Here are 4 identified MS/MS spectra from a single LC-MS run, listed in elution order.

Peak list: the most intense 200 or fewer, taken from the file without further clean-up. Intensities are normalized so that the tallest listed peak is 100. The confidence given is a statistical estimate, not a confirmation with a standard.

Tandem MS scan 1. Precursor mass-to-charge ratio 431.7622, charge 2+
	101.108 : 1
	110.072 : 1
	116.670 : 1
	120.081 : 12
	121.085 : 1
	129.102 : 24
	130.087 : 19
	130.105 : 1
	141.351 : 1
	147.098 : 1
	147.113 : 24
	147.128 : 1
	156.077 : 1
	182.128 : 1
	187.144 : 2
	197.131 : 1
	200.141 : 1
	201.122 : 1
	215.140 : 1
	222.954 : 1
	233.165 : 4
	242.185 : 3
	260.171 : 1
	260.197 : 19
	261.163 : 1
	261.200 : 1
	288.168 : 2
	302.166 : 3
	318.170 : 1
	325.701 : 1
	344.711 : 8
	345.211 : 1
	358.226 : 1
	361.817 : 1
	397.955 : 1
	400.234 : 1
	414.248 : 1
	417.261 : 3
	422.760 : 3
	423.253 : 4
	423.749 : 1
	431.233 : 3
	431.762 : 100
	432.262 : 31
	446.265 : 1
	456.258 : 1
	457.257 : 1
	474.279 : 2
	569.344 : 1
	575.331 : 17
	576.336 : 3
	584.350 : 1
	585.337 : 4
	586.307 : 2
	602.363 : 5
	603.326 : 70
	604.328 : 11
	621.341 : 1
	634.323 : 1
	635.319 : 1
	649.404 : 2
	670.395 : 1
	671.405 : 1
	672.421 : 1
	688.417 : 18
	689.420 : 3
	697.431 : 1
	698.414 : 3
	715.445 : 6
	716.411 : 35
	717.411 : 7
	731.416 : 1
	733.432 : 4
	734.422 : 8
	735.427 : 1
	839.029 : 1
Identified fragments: y(1) +K at 147.113, y(2) +L at 260.197, y(4) +GE at 446.265, y(5) +R at 602.363, y(6) +L at 715.445, y(6)^2 at 358.226, b(2) +FL at 261.163, b(3) +R at 417.261, b(4) +G at 474.279, b(5) +E at 603.326, b(5)^2 at 302.166, b(6) +L at 716.411, y(1)-18 at 129.102, y(1)-17 at 130.087, y(2)-18 at 242.185, y(5)-18 at 584.350, y(5)-17 at 585.337, y(6)-18 at 697.431, y(6)-17 at 698.414, b(3)-17 at 400.234, a(2) at 233.165, a(5) at 575.331, a(6) at 688.417, parent-18^2 at 422.760, parent-17^2 at 423.253, parent^2 at 431.762, internal-LRGE at 456.258, imm(K) at 101.108, imm(F) at 120.081, imm(F) iso1 at 121.085, y(1)-18 iso1 at 130.105, y(2) iso1 at 261.200, parent^2 iso1 at 432.262, internal-LRGE iso1 at 457.257, a(5) iso1 at 576.336, b(5) iso1 at 604.328, a(6) iso1 at 689.420, b(6) iso1 at 717.411
Proposed peptide: FLRGELK
Reliability: 99%
Could also be: none
Mass error: +3.0 ppm

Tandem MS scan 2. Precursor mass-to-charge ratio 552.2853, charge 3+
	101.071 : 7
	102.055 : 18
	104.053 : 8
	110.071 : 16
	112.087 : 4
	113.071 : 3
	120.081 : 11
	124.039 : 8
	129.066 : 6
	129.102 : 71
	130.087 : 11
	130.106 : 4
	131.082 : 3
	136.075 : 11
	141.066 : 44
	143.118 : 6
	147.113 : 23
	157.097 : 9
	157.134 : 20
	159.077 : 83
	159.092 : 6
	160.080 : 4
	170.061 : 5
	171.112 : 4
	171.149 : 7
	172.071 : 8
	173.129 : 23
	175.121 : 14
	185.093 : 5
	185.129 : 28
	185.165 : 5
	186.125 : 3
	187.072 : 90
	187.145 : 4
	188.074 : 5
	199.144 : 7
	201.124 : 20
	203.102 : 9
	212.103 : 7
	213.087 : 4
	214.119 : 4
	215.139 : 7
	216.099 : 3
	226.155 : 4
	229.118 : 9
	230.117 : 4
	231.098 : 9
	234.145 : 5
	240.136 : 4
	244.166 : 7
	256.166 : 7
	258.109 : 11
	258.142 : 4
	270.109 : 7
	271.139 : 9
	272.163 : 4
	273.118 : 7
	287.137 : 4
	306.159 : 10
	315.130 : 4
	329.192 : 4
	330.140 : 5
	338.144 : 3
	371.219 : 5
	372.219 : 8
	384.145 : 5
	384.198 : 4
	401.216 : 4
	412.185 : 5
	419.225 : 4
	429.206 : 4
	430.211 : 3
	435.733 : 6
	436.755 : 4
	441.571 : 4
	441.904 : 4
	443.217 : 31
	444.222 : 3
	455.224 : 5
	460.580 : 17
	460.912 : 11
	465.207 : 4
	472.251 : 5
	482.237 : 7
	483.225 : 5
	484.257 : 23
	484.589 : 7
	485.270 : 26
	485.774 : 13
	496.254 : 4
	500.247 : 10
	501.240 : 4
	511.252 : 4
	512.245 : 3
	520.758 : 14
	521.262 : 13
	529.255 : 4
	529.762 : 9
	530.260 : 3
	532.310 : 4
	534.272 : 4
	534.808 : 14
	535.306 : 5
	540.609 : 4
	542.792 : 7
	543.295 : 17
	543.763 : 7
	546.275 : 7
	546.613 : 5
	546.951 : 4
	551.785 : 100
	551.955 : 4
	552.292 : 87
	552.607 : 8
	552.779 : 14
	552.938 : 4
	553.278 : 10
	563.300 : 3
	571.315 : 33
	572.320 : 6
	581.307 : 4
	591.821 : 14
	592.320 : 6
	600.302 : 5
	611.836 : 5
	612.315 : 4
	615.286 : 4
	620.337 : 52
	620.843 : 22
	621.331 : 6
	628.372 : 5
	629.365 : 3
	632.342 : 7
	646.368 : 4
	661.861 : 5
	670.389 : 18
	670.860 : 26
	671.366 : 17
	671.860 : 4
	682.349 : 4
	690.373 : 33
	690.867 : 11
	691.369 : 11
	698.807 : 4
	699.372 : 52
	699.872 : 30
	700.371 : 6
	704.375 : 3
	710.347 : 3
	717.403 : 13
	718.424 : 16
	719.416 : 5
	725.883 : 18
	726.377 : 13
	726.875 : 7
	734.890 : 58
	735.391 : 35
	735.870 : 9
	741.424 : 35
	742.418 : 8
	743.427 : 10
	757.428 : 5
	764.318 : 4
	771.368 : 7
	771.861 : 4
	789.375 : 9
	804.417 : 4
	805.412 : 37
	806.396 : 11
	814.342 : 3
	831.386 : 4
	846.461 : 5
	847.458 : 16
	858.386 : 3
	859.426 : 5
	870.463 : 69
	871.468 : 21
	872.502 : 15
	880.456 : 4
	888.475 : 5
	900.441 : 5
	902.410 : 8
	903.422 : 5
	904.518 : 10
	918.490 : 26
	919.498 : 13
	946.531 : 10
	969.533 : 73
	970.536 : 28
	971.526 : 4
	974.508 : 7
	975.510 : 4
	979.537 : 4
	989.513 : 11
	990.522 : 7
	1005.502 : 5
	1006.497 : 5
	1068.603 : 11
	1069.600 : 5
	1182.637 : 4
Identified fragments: y(1) +R at 175.121, y(2) +M at 306.159, y(3) +H at 443.217, y(4) +K at 571.315, y(5) +V at 670.389, y(6) +A at 741.424, y(7) +E at 870.463, y(7)^2 at 435.733, y(8) +V at 969.533, y(8)^2 at 485.270, y(9) +V at 1068.603, y(9)^2 at 534.808, y(10) +N at 1182.637, y(10)^2 at 591.821, y(11)^2 +G at 620.337, y(12)^2 +T at 670.860, y(13)^2 +G at 699.372, y(14)^2 +A at 734.890, b(2) +GE at 187.072, b(3) +A at 258.109, b(4) +G at 315.130, y(12)-18^2 at 661.861, y(14)-18^2 at 725.883, a(2) at 159.077, a(3) at 230.117, a(4) at 287.137, parent-18^3 at 546.275, internal-AG-28 at 101.071, internal-AG at 129.066, internal-AV-28 at 143.118, internal-AV at 171.112, internal-VV-28 at 171.149, internal-GN at 172.071, internal-NV-28 at 186.125, internal-VV at 199.144, internal-VE-28 at 201.124, internal-NV at 214.119, internal-GTG at 216.099, internal-VE at 229.118, internal-GNV at 271.139, internal-TGN at 273.118, internal-GTGN at 330.140, imm(E) at 102.055, imm(M) at 104.053, imm(H) at 110.071, imm(R-17) at 112.087, a(2) iso1 at 160.080, b(2) iso1 at 188.074, y(3) iso1 at 444.222, y(8)^2 iso1 at 485.774, y(9)^2 iso1 at 535.306, parent-18^3 iso1 at 546.613, parent-18^3 iso2 at 546.951, y(4) iso1 at 572.320, y(10)^2 iso1 at 592.320, y(11)^2 iso1 at 620.843, y(12)^2 iso1 at 671.366, y(13)^2 iso1 at 699.872, y(13)^2 iso2 at 700.371, y(14)^2 iso1 at 735.391, y(7) iso1 at 871.468, y(8) iso1 at 970.536, y(9) iso1 at 1069.600
Proposed peptide: GEAGTGNVVEAVKHMR
Reliability: 99%
Could also be: none
Mass error: +5.1 ppm

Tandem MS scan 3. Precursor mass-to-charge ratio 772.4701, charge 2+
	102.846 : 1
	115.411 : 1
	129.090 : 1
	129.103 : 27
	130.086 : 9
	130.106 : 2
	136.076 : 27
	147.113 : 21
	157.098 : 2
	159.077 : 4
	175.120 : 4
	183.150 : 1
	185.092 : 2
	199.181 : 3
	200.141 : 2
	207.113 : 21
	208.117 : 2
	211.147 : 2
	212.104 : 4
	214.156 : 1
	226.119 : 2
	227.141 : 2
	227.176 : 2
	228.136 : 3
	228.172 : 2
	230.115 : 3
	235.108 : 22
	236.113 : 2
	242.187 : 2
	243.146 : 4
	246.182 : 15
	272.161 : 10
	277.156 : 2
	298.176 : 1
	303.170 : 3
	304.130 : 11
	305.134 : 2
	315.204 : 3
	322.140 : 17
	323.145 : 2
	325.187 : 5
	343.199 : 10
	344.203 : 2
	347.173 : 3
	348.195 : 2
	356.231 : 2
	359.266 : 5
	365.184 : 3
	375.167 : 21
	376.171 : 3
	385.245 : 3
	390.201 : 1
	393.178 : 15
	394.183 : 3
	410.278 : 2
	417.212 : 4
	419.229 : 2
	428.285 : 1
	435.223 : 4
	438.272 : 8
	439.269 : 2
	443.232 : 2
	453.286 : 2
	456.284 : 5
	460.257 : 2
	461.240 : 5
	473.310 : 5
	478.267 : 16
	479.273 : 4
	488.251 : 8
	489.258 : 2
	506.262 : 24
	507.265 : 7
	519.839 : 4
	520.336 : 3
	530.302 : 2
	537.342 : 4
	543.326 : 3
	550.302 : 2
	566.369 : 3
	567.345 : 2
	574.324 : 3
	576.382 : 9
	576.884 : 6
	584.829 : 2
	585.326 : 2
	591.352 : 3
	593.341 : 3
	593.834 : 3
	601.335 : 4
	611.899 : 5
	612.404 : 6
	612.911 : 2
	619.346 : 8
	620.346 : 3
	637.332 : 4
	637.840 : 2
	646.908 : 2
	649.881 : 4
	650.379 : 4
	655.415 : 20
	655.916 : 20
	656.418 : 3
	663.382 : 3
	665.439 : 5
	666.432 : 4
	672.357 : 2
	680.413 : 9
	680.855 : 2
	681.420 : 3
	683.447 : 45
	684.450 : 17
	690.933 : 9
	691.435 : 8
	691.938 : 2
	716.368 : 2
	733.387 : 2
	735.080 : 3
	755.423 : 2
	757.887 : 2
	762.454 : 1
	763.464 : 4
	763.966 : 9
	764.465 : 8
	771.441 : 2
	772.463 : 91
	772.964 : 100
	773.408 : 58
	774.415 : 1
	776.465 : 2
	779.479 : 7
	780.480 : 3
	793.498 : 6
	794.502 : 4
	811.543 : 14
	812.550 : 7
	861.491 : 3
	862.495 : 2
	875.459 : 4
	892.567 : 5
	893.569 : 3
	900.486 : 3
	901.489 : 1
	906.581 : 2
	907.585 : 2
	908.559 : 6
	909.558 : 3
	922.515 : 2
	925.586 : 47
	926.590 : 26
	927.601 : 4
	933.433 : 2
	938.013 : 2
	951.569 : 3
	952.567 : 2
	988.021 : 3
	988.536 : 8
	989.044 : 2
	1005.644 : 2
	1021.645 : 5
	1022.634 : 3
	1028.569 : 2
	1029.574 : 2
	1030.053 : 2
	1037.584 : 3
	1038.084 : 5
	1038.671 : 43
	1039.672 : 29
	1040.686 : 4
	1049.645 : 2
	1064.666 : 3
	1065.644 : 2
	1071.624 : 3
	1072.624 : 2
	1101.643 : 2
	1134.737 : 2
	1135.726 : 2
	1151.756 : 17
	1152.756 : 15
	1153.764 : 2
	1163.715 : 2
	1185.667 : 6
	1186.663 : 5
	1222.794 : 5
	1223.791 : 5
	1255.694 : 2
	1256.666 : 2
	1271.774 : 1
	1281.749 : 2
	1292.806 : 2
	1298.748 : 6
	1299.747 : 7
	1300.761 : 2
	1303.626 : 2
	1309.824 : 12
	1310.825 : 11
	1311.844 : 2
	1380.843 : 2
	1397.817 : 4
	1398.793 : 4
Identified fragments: y(1) +K at 147.113, y(2) +V at 246.182, y(3) +L at 359.266, y(4) +N at 473.310, y(6) +PL at 683.447, y(7) +K at 811.543, y(8) +N at 925.586, y(9) +I at 1038.671, y(9)^2 at 519.839, y(10) +L at 1151.756, y(10)^2 at 576.382, y(11) +A at 1222.794, y(11)^2 at 611.899, y(12) +S at 1309.824, y(12)^2 at 655.415, y(13)^2 +A at 690.933, b(2) +YA at 235.108, b(3) +S at 322.140, b(4) +A at 393.178, b(5) +L at 506.262, b(6) +I at 619.346, b(7) +N at 733.387, b(8) +K at 861.491, b(10) +PL at 1071.624, b(11) +N at 1185.667, b(11)^2 at 593.341, b(12) +L at 1298.748, b(12)^2 at 649.881, b(13) +V at 1397.817, y(1)-18 at 129.103, y(1)-17 at 130.086, y(2)-18 at 228.172, y(4)-17 at 456.284, y(8)-17 at 908.559, y(9)-17 at 1021.645, y(10)-17 at 1134.737, y(12)-17 at 1292.806, y(12)-17^2 at 646.908, b(3)-18 at 304.130, b(4)-18 at 375.167, b(5)-18 at 488.251, b(6)-18 at 601.335, b(7)-17 at 716.368, b(11)-17^2 at 584.829, a(2) at 207.113, a(4) at 365.184, a(5) at 478.267, a(6) at 591.352, parent-18^2 at 763.464, parent^2 at 772.463, internal-AS at 159.077, internal-PL-28 at 183.150, internal-LI-28 at 199.181, internal-IN-28 at 200.141, internal-PL at 211.147, internal-ASA-18 at 212.104, internal-LI at 227.176, internal-IN at 228.136, internal-ASA at 230.115, internal-NK at 243.146, internal-SAL at 272.161, internal-PLN at 325.187, internal-ASAL at 343.199, internal-INK at 356.231, internal-SALI at 385.245, internal-PLNL at 438.272, internal-INKP at 453.286, internal-PLNLV at 537.342, imm(Y) at 136.076, y(1)-18 iso1 at 130.106, a(2) iso1 at 208.117, b(2) iso1 at 236.113, b(3)-18 iso1 at 305.134, b(3) iso1 at 323.145, internal-ASAL iso1 at 344.203, b(4)-18 iso1 at 376.171, b(4) iso1 at 394.183, a(5) iso1 at 479.273, b(5)-18 iso1 at 489.258, b(5) iso1 at 507.265, y(9)^2 iso1 at 520.336, y(10)^2 iso1 at 576.884, y(11)^2 iso1 at 612.404, y(11)^2 iso2 at 612.911, b(6) iso1 at 620.346, b(12)^2 iso1 at 650.379, y(12)^2 iso1 at 655.916, y(12)^2 iso2 at 656.418, y(6) iso1 at 684.450, y(13)^2 iso1 at 691.435, y(13)^2 iso2 at 691.938, parent^2 iso1 at 772.964, y(7) iso1 at 812.550, b(8) iso1 at 862.495, y(8)-17 iso1 at 909.558, y(8) iso1 at 926.590, y(8) iso2 at 927.601, y(9) iso1 at 1039.672, b(10) iso1 at 1072.624, y(10) iso1 at 1152.756, y(10) iso2 at 1153.764, b(11) iso1 at 1186.663, y(11) iso1 at 1223.791, b(12) iso1 at 1299.747, b(12) iso2 at 1300.761, y(12) iso1 at 1310.825
Proposed peptide: YASALINKPLNLVK
Reliability: 99%
Could also be: none
Mass error: +8.0 ppm

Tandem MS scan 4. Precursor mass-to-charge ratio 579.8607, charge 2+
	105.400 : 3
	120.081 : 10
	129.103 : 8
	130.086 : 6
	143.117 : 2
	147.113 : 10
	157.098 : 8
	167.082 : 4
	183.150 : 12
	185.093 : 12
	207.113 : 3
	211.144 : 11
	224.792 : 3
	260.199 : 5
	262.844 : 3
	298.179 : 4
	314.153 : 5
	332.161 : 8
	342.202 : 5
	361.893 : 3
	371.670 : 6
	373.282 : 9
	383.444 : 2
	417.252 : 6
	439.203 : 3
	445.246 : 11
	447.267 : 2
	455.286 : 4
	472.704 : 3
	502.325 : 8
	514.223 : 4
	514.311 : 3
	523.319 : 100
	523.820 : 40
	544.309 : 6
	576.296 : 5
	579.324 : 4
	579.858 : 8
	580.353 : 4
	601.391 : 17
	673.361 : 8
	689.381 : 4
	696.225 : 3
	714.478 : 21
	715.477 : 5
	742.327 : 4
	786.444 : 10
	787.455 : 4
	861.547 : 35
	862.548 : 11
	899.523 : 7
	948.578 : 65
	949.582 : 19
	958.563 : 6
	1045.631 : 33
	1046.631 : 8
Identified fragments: y(1) +K at 147.113, y(2) +L at 260.199, y(3) +L at 373.282, y(4) +E at 502.325, y(5) +V at 601.391, y(6) +I at 714.478, y(7) +F at 861.547, y(8) +S at 948.578, y(9) +P at 1045.631, y(9)^2 at 523.319, b(2) +IP at 211.144, b(3) +S at 298.179, b(4) +F at 445.246, b(7) +IVE at 786.444, b(8) +L at 899.523, y(1)-18 at 129.103, y(1)-17 at 130.086, y(9)-18^2 at 514.311, a(2) at 183.150, a(4) at 417.252, parent^2 at 579.858, internal-PS-28 at 157.098, internal-PS-18 at 167.082, internal-PS at 185.093, internal-PSF-18 at 314.153, internal-PSF at 332.161, internal-IVE at 342.202, internal-IVEL at 455.286, internal-PSFIVE at 673.361, imm(F) at 120.081, y(9)^2 iso1 at 523.820, y(6) iso1 at 715.477, y(7) iso1 at 862.548, y(8) iso1 at 949.582, y(9) iso1 at 1046.631
Proposed peptide: IPSFIVELLK
Reliability: 99%
Could also be: none
Mass error: +0.7 ppm

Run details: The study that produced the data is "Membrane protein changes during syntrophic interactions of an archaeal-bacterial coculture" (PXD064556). Species in the dataset: Nitratidesulfovibrio vulgaris str. Hildenborough and Methanococcus maripaludis S2. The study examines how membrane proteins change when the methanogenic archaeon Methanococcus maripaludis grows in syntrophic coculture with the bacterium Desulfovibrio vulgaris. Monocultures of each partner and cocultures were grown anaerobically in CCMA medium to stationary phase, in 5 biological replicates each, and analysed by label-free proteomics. Conditions of this sample: treatment: monoculture; material: whole cells; medium: CCMA medium, anaerobic, 37 °C; time: stationary phase. Cleavage enzyme: trypsin. Peptides were fragmented with HCD and the spectra were recorded on Orbitrap Exploris 480.